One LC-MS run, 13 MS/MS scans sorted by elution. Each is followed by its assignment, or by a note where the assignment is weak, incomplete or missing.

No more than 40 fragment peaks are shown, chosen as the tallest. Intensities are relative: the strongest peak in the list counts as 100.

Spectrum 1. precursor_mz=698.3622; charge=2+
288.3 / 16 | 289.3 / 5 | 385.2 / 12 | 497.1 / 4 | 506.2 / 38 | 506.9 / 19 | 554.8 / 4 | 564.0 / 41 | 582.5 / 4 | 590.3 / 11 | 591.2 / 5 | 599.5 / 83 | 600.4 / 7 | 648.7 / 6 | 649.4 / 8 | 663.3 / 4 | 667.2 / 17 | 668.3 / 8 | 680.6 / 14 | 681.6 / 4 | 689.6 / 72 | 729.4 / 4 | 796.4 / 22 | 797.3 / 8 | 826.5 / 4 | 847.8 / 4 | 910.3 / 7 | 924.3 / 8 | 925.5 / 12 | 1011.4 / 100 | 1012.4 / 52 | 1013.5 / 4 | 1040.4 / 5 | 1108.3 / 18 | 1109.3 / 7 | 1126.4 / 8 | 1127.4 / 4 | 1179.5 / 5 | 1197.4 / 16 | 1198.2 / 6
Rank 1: no peptide assigned
Measured neutral mass: 1394.710 Da

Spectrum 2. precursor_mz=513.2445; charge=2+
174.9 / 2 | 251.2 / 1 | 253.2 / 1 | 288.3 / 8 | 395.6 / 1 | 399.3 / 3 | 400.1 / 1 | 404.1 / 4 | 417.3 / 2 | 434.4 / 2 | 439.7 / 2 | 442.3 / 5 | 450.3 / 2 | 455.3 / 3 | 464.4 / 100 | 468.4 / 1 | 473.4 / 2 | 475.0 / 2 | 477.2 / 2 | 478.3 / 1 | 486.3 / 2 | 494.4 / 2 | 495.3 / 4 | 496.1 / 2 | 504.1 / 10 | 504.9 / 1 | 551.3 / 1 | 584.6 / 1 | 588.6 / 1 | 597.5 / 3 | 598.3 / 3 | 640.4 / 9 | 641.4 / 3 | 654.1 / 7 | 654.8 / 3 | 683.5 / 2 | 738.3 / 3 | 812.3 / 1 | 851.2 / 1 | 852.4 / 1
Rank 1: unidentified
Measured neutral mass: 1024.474 Da

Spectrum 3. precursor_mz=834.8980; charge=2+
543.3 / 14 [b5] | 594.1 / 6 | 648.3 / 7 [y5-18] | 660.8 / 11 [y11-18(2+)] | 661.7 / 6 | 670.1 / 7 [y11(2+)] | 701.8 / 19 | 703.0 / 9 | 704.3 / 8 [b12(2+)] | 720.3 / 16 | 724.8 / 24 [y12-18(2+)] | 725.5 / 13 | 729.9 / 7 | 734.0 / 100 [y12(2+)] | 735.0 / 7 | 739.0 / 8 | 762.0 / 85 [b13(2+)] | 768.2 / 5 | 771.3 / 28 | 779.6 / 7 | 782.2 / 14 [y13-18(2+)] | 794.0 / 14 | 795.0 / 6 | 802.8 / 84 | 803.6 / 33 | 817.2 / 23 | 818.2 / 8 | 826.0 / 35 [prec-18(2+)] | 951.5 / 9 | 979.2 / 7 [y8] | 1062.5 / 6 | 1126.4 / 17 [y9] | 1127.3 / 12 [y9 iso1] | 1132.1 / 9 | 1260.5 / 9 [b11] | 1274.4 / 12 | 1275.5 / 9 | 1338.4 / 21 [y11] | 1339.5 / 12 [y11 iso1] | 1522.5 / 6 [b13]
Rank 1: SDKPDM[Oxidation]AEIEKFDK (confident)
Modifications: oxidation on M6 | Precursor error: +6.1 ppm | Explained intensity: 53% | Measured neutral mass: 1667.781 Da

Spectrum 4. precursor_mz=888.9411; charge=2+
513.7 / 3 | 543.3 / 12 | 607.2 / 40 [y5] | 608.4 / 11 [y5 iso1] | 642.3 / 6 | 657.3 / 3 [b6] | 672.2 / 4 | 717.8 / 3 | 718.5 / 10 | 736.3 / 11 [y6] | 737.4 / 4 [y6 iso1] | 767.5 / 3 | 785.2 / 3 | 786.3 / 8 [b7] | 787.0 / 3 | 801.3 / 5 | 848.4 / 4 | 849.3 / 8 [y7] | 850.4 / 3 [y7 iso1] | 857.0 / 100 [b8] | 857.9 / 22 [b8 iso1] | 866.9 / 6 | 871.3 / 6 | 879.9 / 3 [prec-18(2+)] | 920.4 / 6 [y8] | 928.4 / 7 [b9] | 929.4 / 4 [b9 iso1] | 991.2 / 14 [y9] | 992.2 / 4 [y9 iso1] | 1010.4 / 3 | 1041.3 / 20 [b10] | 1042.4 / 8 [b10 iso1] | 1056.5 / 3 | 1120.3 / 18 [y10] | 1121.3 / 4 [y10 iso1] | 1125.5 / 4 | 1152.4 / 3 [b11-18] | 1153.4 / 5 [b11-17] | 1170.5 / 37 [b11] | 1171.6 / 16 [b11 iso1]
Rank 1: TGQELKEAALEPSM[Oxidation]EK (fairly confident)
Modifications: oxidation on M14 | Precursor error: +3.7 ppm | Explained intensity: 82% | Measured neutral mass: 1775.868 Da

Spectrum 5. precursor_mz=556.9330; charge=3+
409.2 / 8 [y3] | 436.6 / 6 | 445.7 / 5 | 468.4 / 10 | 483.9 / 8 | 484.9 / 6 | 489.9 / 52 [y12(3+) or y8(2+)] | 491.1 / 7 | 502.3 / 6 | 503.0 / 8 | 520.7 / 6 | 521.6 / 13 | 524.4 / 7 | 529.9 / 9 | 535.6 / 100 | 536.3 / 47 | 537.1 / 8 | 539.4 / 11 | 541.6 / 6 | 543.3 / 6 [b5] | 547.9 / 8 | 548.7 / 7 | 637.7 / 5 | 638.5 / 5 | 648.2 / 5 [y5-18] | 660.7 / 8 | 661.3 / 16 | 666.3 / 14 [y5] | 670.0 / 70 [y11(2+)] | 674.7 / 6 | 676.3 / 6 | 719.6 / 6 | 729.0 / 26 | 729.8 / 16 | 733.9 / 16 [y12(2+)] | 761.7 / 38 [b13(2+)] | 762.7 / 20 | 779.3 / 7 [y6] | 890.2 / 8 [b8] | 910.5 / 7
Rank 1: SDKPDM[Oxidation]AEIEKFDK (confident)
Modifications: oxidation on M6 | Precursor error: +3.5 ppm | Explained intensity: 36% | Measured neutral mass: 1667.777 Da

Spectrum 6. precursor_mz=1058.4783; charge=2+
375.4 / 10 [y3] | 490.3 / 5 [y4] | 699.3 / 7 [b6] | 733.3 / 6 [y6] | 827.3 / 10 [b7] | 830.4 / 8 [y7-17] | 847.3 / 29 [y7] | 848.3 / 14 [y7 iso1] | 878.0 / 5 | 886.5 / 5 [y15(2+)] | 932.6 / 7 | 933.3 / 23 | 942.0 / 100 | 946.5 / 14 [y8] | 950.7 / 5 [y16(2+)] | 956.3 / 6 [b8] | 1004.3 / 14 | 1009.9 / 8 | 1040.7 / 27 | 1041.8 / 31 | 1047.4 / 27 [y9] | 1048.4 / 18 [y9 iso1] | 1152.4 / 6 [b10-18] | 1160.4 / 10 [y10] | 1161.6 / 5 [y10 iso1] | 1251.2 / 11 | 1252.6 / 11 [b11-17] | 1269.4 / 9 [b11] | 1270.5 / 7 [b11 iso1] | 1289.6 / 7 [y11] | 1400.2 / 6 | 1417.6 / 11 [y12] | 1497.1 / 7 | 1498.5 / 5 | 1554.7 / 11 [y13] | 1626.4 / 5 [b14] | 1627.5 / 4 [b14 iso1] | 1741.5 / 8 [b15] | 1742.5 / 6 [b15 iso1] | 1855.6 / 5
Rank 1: TDQGC[Carbamidomethyl]HQELTVNNEDISR (confident)
Modifications: carbamidomethylation on C5 | Precursor error: +6.3 ppm | Explained intensity: 51% | Measured neutral mass: 2114.942 Da

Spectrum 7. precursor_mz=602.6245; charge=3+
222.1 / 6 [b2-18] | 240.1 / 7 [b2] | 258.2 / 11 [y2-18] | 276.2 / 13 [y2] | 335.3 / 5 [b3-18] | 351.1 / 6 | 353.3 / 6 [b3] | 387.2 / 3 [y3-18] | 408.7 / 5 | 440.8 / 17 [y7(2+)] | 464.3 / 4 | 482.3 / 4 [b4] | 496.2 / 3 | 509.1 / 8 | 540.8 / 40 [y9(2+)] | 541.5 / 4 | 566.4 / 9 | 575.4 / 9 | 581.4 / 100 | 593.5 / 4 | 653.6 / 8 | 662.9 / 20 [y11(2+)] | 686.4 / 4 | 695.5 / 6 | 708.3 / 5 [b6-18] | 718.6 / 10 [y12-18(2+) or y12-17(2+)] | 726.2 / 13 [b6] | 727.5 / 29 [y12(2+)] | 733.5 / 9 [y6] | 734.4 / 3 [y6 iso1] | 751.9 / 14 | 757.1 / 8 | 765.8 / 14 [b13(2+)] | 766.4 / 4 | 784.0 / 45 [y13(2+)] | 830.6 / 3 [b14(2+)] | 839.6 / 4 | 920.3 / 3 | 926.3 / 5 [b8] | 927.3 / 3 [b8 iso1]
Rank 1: [Gln->pyro-Glu]-QKLEEDAEM[Oxidation]KSLEEK (confident)
Modifications: cyclisation to pyroglutamate on the N-terminus and oxidation on M9 | Precursor error: +6.4 ppm | Explained intensity: 57% | Measured neutral mass: 1804.852 Da

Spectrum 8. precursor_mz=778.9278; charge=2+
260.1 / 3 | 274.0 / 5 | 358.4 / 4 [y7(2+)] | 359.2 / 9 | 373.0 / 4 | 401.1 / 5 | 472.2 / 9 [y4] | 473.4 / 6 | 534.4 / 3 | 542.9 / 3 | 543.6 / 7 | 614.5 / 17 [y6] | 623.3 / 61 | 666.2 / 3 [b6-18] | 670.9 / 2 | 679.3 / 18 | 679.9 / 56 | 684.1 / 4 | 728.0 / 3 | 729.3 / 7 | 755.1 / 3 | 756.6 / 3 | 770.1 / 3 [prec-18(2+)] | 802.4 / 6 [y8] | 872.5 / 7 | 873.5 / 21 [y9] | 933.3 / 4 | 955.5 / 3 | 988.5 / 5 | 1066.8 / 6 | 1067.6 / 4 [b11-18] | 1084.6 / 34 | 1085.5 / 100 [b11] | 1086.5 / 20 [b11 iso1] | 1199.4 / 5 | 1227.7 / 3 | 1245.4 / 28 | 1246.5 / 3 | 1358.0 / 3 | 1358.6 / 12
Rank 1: KRASLQASTAAPEAR (leaning)
Measured neutral mass: 1555.841 Da

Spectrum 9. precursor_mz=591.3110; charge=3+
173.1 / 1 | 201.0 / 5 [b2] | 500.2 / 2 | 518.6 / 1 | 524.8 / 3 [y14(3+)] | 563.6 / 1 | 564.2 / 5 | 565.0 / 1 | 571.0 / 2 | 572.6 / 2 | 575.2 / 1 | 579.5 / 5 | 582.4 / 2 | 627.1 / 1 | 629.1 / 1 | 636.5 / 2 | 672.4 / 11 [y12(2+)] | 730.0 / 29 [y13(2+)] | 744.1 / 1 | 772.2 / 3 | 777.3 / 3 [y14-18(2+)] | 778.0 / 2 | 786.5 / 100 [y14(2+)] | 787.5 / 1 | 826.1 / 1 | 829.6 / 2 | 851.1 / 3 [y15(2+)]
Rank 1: AELDSEPERVASVLEK (confident)
Modifications: none | Precursor error: +6.3 ppm | Explained intensity: 79% | Measured neutral mass: 1770.911 Da

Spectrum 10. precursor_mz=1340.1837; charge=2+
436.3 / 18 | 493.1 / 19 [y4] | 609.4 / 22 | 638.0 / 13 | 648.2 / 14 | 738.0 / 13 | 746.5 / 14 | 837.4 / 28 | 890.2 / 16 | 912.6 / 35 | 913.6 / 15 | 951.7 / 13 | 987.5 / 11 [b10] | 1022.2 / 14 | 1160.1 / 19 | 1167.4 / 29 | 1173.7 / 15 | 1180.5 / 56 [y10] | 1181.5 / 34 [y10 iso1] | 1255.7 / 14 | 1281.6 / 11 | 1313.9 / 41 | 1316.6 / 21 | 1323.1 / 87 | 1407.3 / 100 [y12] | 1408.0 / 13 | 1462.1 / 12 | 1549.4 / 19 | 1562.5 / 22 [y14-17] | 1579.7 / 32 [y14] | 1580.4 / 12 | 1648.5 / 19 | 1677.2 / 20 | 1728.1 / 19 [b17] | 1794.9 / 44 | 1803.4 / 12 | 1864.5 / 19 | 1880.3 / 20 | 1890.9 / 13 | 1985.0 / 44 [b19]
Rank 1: TILTLTGVSTLGDVKNNQESDC[Carbamidomethyl]VSK (fairly confident)
Modifications: carbamidomethylation on C22 | Precursor error: +3.6 ppm | Explained intensity: 34% | Measured neutral mass: 2678.353 Da

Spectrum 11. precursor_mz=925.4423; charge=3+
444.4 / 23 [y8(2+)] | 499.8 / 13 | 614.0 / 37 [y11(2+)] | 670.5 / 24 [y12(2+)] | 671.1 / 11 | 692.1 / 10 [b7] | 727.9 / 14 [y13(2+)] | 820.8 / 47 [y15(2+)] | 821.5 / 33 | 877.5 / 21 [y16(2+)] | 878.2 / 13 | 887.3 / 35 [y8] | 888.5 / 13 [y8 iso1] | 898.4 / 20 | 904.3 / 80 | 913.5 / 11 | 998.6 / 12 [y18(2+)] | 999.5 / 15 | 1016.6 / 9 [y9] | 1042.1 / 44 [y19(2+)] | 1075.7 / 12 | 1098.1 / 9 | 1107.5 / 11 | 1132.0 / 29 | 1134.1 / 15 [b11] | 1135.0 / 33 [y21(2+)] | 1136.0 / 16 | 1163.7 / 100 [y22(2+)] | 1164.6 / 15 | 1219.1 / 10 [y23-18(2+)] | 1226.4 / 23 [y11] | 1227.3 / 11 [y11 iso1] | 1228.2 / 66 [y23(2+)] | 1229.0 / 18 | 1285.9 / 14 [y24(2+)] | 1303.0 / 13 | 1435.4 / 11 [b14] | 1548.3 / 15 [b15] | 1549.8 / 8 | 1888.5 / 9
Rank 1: M[Oxidation]GDEGGESELLGEDLPLEPSVTKAER (confident)
Modifications: oxidation on M1 | Precursor error: +3.1 ppm | Explained intensity: 64% | Measured neutral mass: 2773.305 Da

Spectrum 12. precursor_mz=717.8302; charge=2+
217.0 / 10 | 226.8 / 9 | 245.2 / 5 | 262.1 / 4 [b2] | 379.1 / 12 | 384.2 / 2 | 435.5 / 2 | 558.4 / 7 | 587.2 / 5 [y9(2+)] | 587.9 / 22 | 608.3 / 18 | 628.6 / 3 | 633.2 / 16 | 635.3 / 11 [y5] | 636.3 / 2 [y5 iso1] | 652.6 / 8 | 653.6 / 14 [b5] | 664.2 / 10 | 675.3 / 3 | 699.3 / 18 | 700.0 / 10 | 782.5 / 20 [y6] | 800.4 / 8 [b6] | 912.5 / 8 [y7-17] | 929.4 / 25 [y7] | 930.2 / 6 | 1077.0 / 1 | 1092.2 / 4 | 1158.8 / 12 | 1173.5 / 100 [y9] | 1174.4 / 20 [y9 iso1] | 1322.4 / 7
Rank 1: TC[Carbamidomethyl]PFFFPFDTR (fairly confident)
Modifications: carbamidomethylation on C2 | Precursor error: +1.4 ppm | Explained intensity: 54% | Measured neutral mass: 1433.646 Da

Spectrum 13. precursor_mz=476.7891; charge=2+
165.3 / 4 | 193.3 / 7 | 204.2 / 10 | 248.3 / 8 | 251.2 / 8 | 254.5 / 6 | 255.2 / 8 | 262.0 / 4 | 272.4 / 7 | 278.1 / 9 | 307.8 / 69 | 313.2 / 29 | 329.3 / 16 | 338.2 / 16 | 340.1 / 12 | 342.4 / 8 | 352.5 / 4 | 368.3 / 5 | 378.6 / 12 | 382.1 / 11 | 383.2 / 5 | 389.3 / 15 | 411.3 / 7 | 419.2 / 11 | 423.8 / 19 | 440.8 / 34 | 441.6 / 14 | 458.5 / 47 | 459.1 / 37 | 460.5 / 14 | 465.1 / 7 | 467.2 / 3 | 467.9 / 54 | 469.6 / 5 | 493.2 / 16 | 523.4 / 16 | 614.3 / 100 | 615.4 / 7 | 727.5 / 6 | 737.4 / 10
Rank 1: no reliable match
Measured neutral mass: 951.564 Da

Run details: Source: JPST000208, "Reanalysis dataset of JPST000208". Taxonomy: Homo sapiens. Sample conditions: material: cultured cells; health: colorectal cancer; mixed cell lines: SW480 (non-metastatic) and SW620 (metastatic). The proteins had been digested by trypsin. MS used: LTQ Orbitrap Velos. Fragment masses are of low resolution, good to about 0.5 m/z.